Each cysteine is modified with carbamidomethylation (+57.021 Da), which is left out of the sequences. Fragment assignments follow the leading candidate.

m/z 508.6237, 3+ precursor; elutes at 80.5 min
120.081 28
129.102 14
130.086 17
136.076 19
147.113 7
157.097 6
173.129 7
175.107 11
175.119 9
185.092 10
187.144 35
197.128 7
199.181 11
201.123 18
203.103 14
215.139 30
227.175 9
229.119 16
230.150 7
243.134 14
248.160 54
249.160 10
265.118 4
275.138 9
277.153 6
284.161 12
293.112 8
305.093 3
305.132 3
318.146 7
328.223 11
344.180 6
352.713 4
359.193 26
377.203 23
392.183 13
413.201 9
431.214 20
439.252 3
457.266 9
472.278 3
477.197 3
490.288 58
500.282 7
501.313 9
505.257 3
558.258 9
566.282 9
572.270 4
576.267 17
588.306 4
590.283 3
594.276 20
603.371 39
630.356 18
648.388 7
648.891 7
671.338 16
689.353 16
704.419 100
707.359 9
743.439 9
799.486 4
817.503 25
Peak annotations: y1 147.113; y2 248.160; y3 377.203; y4 490.288; y5 603.371; y6 704.419; y6^2+ 352.713; y7 817.503; b2 203.103; b4 431.214; b5 594.276; b6 707.359; y1-H2O 129.102; y1-NH3 130.086; y2-H2O 230.150; y3-H2O 359.193; y4-H2O 472.278; y7-H2O 799.486; b2-H2O 185.092; b3-H2O 284.161; b4-H2O 413.201; b5-H2O 576.267; b6-H2O 689.353; a2 175.107; a5 566.282; TV-CO internal 173.129; IT-CO internal 187.144; IT-H2O internal 197.128; LI-CO internal 199.181; TV internal 201.123; IT internal 215.139; LI internal 227.175; VE internal 229.119; LE internal 243.134; YL-CO internal 249.160; EY-CO internal 265.118; YL internal 277.153; EY internal 293.112; LIT internal 328.223; LET internal 344.180; VEY internal 392.183; TLLE internal 457.266; imm Y 136.076
Peptide: TTVEYLITLLETK
Certainty: confident
Molecular formula: C70H118N14O23 | Calculated mass: 1522.8494 Da | Precursor mass error: -0.1 ppm | Bonds covered: 10 of 12 | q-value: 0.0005 | From protein: Acetyl-CoA carboxylase (PSYICH_LOCUS350, A0A9P0CJ11) | Organism: Psylliodes chrysocephalus

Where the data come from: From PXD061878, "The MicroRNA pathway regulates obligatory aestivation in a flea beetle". Sample species: Psylliodes chrysocephalus. Experimental condition: material: whole body, adult females (pool of 4). Proteolytic enzyme: trypsin. The mass spectrometer used was Q Exactive, with HCD as the fragmentation method.